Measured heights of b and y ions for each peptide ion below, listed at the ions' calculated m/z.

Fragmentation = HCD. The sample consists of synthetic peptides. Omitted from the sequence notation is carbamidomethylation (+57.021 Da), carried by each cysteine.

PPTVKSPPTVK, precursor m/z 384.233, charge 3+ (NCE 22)
147.113 17 y_1
195.113 2 b_2
222.644 2 y_4++
246.181 4 y_2
262.166 9 b_5++
271.171 96 y_5++
296.160 6 b_3
305.682 100 b_6++
314.687 37 y_6++
347.229 4 y_3
354.208 17 b_7++
378.734 4 y_7++
395.229 24 b_4
428.269 1 y_8++
444.282 34 y_4
453.258 4 b_9++
478.792 5 y_9++
502.792 7 b_10++
523.324 36 b_5
527.319 50 y_10++
541.334 32 y_5
610.356 6 b_6
628.366 16 y_6
756.461 2 y_7

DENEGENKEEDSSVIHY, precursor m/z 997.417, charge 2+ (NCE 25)
245.077 4 b_2
319.140 100 y_2
359.120 4 b_3
432.224 24 y_3
488.162 6 b_4
531.293 3 y_4
545.184 3 b_5
618.325 3 y_5
660.807 3 y_11++
674.226 6 b_6
688.758 2 b_12++
705.357 25 y_6
732.274 4 b_13++
753.839 15 y_13++
781.808 2 b_14++
788.269 4 b_7
818.360 6 y_14++
820.384 8 y_7
838.350 4 b_15++
875.382 24 y_15++
906.880 87 b_16++
916.364 9 b_8
939.903 27 y_16++
949.426 10 y_8
1045.407 7 b_9
1078.469 12 y_9
1174.449 5 b_10
1206.564 2 y_10
1289.476 12 b_11
1320.607 7 y_11
1506.671 3 y_13

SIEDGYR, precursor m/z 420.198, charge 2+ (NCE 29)
175.119 8 y_1
201.123 14 b_2
338.182 2 y_2
395.204 40 y_3
510.231 19 y_4
639.273 100 y_5
752.357 2 y_6

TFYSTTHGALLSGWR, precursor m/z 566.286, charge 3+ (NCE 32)
175.119 6 y_1
249.123 22 b_2
361.198 1 y_2
412.187 2 b_3
418.220 4 y_3
498.772 25 y_9++
505.252 15 y_4
549.296 12 y_10++
599.820 12 y_11++
618.336 11 y_5
643.336 38 y_12++
724.868 100 y_13++
731.420 8 y_6
798.402 9 y_14++
802.457 8 y_7
859.478 40 y_8
966.432 2 b_9
996.537 13 y_9
1079.516 2 b_10
1097.585 4 y_10
1198.633 2 y_11

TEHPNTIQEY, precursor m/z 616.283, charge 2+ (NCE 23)
182.081 39 y_1
311.124 24 y_2
340.654 1 b_6++
368.156 6 b_3
397.196 5 b_7++
439.182 18 y_3
461.225 22 b_8++
525.746 37 b_9++
552.266 2 y_4
579.252 3 b_5
680.300 13 b_6
793.384 57 b_7
864.410 2 y_7
921.442 100 b_8
1001.469 1 y_8
1050.485 40 b_9

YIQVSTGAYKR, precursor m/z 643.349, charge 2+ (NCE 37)
175.119 30 y_1
277.155 22 b_2
297.672 2 y_5++
303.214 6 y_2
348.195 2 y_6++
391.711 5 y_7++
405.213 23 b_3
466.277 5 y_3
537.314 5 y_4
594.336 25 y_5
695.383 23 y_6
782.416 100 y_7
881.484 64 y_8
1009.543 58 y_9
1122.627 3 y_10